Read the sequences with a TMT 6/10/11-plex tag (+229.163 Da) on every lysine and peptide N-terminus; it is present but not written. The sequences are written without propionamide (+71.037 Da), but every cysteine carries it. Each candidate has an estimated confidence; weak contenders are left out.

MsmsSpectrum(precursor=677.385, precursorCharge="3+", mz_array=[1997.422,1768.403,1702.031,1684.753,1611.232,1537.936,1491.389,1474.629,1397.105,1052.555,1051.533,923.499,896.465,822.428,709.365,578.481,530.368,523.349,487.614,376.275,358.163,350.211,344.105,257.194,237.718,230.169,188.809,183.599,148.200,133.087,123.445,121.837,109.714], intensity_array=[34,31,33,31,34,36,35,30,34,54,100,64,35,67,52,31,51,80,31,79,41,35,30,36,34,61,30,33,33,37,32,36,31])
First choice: FCTGLTQIETLFK
How sure: high
PTMs: only the fixed ones
Calculated monoisotopic mass: 2029.1324 Da
Intensity explained: 36%
Bond coverage: 6 of 12
Observed mass: 2029.133 Da
Ion assignments: b7 at 1051.533, y2 at 523.349, y1 at 376.275, b5 at 822.428, b6 at 923.499, whole tag at 230.169, b4 at 709.365

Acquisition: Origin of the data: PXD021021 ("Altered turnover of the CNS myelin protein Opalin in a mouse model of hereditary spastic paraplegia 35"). Source species: Mus musculus. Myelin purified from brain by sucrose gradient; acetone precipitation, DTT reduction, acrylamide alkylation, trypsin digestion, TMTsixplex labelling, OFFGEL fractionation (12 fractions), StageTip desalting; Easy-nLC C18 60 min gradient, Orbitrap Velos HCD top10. Sample details: material: brain myelin; mixed conditions: wild type and FA2H knockout at 6, 13 and 17 months. Proteolysis was carried out with trypsin. Spectra were acquired on LTQ Orbitrap Velos. Multiply charged fragments may be listed at their singly charged m/z, since the data were charge-deconvoluted.